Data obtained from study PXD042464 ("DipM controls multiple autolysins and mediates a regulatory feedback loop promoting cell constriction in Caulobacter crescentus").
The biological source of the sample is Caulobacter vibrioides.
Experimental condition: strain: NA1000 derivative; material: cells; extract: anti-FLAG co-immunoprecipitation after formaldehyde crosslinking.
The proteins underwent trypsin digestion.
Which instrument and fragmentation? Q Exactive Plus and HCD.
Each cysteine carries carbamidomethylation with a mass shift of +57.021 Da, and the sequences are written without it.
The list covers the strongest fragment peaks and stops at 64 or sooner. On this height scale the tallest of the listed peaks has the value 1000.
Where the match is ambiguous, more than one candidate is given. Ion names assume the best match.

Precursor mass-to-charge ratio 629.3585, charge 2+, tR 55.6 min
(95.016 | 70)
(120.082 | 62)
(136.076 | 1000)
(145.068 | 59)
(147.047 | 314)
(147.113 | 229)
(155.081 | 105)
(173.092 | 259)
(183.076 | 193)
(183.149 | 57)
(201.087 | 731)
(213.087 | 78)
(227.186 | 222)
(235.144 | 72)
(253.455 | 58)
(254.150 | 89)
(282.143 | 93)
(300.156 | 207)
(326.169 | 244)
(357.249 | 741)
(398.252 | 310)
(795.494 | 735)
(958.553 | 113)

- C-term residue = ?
  That is lysine (K).

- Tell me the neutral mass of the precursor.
  1256.702 Da, obtained as 2 × (m/z − 1.00728).

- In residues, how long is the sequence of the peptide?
  The peptide has 11 residues.

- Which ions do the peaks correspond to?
  136.076 is imm. Y | 147.113 is y1 | 173.092 is a2 | 183.076 is b2-H2O | 201.087 is b2 | 213.087 is internal PD | 282.143 is b3-H2O | 300.156 is b3 | 326.169 is internal PDL | 357.249 is y3 | 398.252 is y7^2+ | 795.494 is y7 | 958.553 is y8

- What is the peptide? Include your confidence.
  EAVYPDLLPLK (almost certain)